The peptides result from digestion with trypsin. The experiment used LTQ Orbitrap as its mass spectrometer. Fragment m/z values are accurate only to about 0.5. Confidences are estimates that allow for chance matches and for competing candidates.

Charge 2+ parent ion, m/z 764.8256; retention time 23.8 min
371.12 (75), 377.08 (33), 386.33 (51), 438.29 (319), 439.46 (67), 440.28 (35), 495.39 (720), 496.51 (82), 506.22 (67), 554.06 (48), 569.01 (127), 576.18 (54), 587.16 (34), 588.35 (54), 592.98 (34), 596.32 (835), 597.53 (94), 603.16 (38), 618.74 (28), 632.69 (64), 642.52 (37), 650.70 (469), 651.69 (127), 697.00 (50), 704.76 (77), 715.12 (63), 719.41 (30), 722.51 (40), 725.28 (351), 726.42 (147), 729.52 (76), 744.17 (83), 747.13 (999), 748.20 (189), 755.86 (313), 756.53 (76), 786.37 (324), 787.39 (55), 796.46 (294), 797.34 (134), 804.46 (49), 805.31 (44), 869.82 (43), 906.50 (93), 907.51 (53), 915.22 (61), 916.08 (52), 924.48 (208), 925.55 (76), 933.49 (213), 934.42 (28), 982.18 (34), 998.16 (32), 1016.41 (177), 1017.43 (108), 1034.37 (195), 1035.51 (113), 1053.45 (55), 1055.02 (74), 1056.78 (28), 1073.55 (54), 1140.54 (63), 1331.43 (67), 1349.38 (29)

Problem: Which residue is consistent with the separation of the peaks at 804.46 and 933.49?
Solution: The residue mass of glutamate (E) is 129.04, which matches the gap of 129.03.

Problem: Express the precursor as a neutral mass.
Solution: 1527.637 Da, where the mass equals 2 times (m/z − 1.00728).

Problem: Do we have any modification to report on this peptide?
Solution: Yes, carbamidomethylation on C3, carbamidomethylation on C12 and a heavy SILAC label on R13.

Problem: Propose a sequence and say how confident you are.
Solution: {"EVC[Carbamidomethyl]SEQAETGPC[Carbamidomethyl]R[Label:13C(6)]": "99%"}

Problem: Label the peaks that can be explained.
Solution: y3 at 438.29, y4 at 495.39, y5 at 596.32, y6 at 725.28, y7 at 796.46, y8 at 924.48, y9 at 1053.45, y10 at 1140.54, y11++ at 650.70, b7 at 804.46, b8 at 933.49, b9 at 1034.37, y8-H2O at 906.50, b3-H2O at 371.12, b5-H2O at 587.16, b7-H2O at 786.37, b9-H2O at 1016.41, b10-H2O at 1073.55, b12-NH3 at 1331.43, precursor-H2O++ at 755.86, y3 iso1 at 439.46, y4 iso1 at 496.51, y6 iso1 at 726.42, y7 iso1 at 797.34, y8 iso1 at 925.55, b8 iso1 at 934.42, b9 iso1 at 1035.51

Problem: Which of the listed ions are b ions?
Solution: b7, b8 and b9.